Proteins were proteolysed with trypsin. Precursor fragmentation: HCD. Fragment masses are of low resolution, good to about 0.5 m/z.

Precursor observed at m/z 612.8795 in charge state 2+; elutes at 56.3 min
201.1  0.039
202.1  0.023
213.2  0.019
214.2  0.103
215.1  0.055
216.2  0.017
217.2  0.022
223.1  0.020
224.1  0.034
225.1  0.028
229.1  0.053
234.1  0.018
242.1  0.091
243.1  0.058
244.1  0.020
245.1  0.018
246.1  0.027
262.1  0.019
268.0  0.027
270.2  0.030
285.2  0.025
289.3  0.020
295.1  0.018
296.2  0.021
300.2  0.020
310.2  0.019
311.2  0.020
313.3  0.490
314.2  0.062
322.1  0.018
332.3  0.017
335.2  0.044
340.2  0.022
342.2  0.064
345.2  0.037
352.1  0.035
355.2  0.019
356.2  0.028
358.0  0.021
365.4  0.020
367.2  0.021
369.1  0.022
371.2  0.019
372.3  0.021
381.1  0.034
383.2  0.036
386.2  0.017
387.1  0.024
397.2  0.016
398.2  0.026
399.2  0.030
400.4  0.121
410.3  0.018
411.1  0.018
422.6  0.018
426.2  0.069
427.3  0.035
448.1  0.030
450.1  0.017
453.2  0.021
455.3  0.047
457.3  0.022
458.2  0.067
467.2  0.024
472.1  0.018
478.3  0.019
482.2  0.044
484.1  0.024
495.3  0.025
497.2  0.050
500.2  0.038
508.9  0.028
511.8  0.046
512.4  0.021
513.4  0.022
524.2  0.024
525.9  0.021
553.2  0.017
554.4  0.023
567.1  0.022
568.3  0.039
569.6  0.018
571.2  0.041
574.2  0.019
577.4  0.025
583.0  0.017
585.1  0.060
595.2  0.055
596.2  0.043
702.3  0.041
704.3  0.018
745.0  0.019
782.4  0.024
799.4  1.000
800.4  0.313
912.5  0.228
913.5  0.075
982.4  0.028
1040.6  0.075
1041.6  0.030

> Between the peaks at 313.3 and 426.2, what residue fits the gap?
For a gap of 112.9, the match is leucine or isoleucine (L/I), with residue mass 113.1.

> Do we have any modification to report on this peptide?
No reportable modification.

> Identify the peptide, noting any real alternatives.
ALQLPMIIVAR (0.99)

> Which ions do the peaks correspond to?
229.1: y2-NH3
246.1: y2
285.2: a3
313.3: b3
345.2: y3
398.2: a4
400.4: y7++
426.2: b4
458.2: y4
495.3: a5
571.2: y5
782.4: y7-NH3
799.4: y7
800.4: y7 iso1
912.5: y8
913.5: y8 iso1
1040.6: y9
1041.6: y9 iso1